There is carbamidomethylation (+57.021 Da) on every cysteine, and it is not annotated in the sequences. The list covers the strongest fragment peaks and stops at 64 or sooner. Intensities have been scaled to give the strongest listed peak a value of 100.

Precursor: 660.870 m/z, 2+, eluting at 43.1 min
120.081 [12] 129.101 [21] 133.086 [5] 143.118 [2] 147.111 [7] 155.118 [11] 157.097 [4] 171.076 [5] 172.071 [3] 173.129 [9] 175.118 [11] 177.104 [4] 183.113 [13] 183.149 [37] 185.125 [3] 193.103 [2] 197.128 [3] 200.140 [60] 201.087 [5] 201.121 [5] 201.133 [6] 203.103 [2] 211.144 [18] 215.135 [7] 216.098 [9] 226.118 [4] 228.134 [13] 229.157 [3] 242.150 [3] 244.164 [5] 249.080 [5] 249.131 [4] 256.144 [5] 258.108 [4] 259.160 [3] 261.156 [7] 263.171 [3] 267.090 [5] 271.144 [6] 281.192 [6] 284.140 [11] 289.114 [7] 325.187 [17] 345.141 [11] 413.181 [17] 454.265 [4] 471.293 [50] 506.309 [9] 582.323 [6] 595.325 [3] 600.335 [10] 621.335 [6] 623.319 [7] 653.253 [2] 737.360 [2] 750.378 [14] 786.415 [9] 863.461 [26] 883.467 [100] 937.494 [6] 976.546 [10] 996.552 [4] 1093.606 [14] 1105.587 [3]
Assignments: 147.111 = y1 | 261.156 = y2 | 471.293 = y4 | 600.335 = y5 | 786.415 = y6 | 883.467 = y7 | 996.552 = y8 | 1093.606 = y9 | 228.134 = b2 | 325.187 = b3 | 129.101 = y1-H2O | 454.265 = y4-NH3 | 582.323 = y5-H2O | 200.140 = a2 | 183.149 = internal LP-CO | 211.144 = internal LP | 256.144 = internal PW-CO | 284.140 = internal PW | 413.181 = internal PWE | 623.319 = internal PLPWE | 737.360 = internal PWEPLN
Peptide call: NLPLPWEPLNK - 0.99
Modified residues: none | Calculated monoisotopic mass: 1319.7238 Da | Share of listed intensity explained: 61% | Backbone bonds with an ion: 8 of 10 | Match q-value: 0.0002 | Precursor neutral mass: 1319.725 Da

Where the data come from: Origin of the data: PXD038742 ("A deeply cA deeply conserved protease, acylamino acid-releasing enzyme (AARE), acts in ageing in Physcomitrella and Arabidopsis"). Enzymatic digestion was performed using trypsin. MS instrument: Q Exactive.